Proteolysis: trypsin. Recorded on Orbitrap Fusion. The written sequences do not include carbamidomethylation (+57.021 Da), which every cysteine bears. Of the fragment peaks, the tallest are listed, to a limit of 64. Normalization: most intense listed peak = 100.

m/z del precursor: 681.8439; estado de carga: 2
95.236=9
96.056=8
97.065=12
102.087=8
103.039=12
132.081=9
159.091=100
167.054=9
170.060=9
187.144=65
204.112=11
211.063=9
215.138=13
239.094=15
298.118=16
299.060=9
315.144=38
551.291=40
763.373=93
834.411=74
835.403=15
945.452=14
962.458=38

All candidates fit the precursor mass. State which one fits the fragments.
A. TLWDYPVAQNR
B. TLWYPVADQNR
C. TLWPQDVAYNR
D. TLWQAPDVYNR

Final answer: D, TLWQAPDVYNR. Matches (b and y ions) = 2 for A, 2 for B, 2 for C and 5 for D.

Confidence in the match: 0.99
Fragment matches:
mz,ion
159.091,immonium W
763.373,y6
834.411,y7
187.144,a2
551.291,y4
315.144,internal WQ
962.458,y8
945.452,y8-NH3
215.138,b2